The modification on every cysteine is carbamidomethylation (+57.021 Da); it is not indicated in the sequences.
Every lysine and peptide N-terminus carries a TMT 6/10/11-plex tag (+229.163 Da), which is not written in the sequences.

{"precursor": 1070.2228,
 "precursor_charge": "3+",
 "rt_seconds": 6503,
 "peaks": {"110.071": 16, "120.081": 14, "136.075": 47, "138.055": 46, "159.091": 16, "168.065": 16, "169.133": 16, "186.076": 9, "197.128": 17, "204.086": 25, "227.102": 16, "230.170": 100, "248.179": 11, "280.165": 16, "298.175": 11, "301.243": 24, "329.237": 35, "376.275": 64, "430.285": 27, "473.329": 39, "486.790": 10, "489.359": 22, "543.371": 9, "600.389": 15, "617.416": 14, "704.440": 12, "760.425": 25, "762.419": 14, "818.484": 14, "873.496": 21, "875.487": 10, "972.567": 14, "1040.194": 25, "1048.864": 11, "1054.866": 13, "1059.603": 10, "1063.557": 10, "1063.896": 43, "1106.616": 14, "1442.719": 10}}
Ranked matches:
1. W[+15.9949]VATGIVSWGIGCGEGYGFYTNVLK (35%)
Annotation: 120.081 = immonium F, 136.075 = immonium Y, 159.091 = immonium W, 230.170 = tag ion, 376.275 = y1, 489.359 = y2, 760.425 = b5, 873.496 = b6, 972.567 = b7, 1059.603 = b8

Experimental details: Sampled organism(s): Bos taurus. The study asks how the plasma proteome of dairy cows changes during the transition from late pregnancy to early lactation, and whether it differs between over-conditioned (high body condition score) and normal cows. Plasma from 5 cows per group at days -49, +7 and +21 relative to calving was measured by TMT 10plex quantitative proteomics, with a pooled internal standard in each plex. Recorded for this sample: strain: Holstein; material: blood plasma. The digest was prepared with trypsin. Instrument for these spectra: Q Exactive Plus.